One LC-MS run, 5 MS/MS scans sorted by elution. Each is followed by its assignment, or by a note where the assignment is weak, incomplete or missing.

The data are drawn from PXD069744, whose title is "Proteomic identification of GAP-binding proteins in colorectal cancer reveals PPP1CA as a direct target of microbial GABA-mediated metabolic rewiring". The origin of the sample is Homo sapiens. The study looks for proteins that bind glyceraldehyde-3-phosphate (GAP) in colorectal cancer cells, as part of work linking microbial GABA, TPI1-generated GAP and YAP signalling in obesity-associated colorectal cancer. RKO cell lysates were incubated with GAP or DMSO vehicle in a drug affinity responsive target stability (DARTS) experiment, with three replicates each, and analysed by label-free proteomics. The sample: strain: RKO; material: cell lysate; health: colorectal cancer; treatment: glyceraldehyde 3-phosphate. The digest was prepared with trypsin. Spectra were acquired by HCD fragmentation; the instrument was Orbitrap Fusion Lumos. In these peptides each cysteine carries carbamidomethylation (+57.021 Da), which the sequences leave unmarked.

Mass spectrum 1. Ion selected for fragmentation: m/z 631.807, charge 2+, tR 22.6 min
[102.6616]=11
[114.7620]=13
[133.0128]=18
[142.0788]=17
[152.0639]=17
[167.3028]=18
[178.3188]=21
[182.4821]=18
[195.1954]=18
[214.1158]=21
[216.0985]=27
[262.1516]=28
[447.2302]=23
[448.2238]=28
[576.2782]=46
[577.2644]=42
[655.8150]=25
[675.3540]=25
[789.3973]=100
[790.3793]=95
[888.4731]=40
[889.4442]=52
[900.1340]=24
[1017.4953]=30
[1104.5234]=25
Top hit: ASSQVN(+0.98)VEGQSR
Confidence: moderate, 70%
Also possible: ASSQ(+0.98)VNVEGQSR (very low, 20%)
Positional isomers that this scan does not fully resolve.
Protein's organism: Homo sapiens
Fragment ions for the first candidate:
- 790.3793: y(7)+
- 889.4442: y(8)+
- 576.2782: y(5)+
- 1017.4953: y(9)+
- 262.1516: y(2)+
- 216.0985: int SQ
- 675.3540: y(6)+
- 1104.5234: y(10)+
- 447.2302: y(4)+

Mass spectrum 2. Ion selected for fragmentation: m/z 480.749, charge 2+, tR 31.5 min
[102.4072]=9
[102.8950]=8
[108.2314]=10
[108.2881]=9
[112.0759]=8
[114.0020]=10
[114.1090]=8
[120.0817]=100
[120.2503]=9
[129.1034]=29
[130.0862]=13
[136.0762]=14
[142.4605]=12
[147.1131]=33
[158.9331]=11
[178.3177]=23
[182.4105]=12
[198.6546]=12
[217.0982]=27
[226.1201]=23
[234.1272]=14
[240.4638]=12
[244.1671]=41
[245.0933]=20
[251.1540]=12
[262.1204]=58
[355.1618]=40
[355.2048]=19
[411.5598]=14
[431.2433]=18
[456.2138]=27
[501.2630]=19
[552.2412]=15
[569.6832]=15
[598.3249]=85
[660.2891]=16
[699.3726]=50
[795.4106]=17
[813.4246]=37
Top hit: FNTPQ(+0.98)QPK
Confidence: low, 55%
Also possible: FNTPQQ(+0.98)PK (low, 40%)
Positional isomers that this scan does not fully resolve.
Protein's organism: Homo sapiens
Fragment ions for the first candidate:
- 120.0817: imm F
- 598.3249: y(5)+
- 262.1204: b(2)+
- 699.3726: y(6)+
- 244.1671: y(2)+
- 355.1618: int PQ(+0.98)Q
- 813.4246: y(7)+
- 147.1131: y(1)+
- 129.1034: y(1)-H2O+
- 456.2138: int TPQ(+0.98)Q
- 226.1201: int QP
- 245.0933: b(2)-NH3+
- 355.2048: y(3)-NH3+
- 501.2630: y(4)+
- 795.4106: y(7)-H2O+
- 234.1272: a(2)+
- 130.0862: y(1)-NH3+

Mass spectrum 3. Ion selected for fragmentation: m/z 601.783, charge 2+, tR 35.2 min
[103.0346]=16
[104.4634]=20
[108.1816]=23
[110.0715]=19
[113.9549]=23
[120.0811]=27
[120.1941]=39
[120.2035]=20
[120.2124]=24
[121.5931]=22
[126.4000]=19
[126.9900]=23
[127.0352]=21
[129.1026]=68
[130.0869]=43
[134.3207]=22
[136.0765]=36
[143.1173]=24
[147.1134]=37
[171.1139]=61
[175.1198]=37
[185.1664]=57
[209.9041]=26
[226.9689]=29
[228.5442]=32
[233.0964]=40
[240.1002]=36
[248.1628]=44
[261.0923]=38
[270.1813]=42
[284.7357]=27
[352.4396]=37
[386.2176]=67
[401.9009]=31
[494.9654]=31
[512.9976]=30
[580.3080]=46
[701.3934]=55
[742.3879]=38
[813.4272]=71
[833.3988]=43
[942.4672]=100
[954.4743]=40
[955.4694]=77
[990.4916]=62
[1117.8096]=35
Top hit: MEEANIQ(+0.98)PNR
Confidence: moderate, 65%
Also possible: MEEAN(+0.98)IQPNR (very low, 30%)
Positional isomers that this scan does not fully resolve.
Protein's organism: Homo sapiens
Fragment ions for the first candidate:
- 942.4672: y(8)+
- 813.4272: y(7)+
- 386.2176: y(3)+
- 233.0964: a(2)+
- 261.0923: b(2)+
- 742.3879: y(6)+
- 175.1198: y(1)+

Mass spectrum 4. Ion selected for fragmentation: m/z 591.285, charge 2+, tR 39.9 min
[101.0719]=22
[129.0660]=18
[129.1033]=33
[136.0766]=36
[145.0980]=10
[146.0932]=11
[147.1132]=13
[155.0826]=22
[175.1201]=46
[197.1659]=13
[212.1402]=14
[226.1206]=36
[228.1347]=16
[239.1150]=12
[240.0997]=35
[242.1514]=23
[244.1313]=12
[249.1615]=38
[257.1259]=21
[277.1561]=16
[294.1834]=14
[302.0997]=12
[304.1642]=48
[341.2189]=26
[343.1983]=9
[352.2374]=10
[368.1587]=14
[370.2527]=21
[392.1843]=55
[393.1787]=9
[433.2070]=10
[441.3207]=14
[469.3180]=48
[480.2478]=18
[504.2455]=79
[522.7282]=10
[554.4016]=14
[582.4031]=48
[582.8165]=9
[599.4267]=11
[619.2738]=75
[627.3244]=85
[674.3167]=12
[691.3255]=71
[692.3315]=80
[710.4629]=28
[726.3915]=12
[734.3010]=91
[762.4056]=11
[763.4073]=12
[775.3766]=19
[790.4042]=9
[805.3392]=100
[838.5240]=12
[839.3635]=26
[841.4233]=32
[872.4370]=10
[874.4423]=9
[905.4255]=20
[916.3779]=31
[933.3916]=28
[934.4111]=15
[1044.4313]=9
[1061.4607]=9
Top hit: ATAVM(+15.99)PDGQ(+0.98)FK
Confidence: high, 95%
Bonds covered: 6 of 10; Protein's organism: Homo sapiens; Order taken from the database: A1-A3, P6-D7, G8-Q9
Fragment ions:
- 692.3315: y(6)+
- 226.1206: b(3)-H2O+
- 129.1033: y(1)-H2O+
- 839.3635: y(7)+
- 155.0826: b(2)-H2O+
- 480.2478: y(4)+
- 277.1561: y(2)-NH3+
- 294.1834: y(2)+
- 147.1132: y(1)+
- 244.1313: b(3)+
- 674.3167: y(6)-H2O+
- 145.0980: a(2)+
- 343.1983: b(4)+

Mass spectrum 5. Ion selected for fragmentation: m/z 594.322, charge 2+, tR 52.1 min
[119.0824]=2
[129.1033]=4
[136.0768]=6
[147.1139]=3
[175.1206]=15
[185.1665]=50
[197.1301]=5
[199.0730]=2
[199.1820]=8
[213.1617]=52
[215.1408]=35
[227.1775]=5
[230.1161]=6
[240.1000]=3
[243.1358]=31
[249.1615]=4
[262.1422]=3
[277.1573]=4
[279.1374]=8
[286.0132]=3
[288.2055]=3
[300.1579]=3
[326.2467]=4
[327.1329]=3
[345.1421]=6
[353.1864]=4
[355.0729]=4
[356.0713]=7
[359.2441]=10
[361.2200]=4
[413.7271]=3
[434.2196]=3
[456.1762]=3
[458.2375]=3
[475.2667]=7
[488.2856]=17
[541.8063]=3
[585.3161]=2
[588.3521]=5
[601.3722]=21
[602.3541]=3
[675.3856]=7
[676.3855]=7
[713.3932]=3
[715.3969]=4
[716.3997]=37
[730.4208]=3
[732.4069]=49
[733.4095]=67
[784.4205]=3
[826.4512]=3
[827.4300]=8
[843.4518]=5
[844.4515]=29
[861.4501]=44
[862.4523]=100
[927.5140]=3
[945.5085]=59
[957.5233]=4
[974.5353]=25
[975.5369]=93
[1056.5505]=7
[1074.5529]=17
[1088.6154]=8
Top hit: IETQDIQ(+0.98)ALR
Confidence: very high, 99%
Bonds covered: 9 of 9; Protein's organism: Homo sapiens; Order taken from the database: none
Fragment ions:
- 945.5085: y(8)+
- 716.3997: y(6)+
- 215.1408: a(2)+
- 243.1358: b(2)+
- 844.4515: y(7)+
- 601.3722: y(5)+
- 1074.5529: y(9)+
- 488.2856: y(4)+
- 175.1206: y(1)+
- 359.2441: y(3)+
- 827.4300: y(7)-NH3+
- 1056.5505: y(9)-H2O+
- 345.1421: int TQD
- 327.1329: int TQD-H2O
- 288.2055: y(2)+
- 826.4512: y(7)-H2O+
- 413.7271: y(7)-H2O++
- 585.3161: precursor-H2O++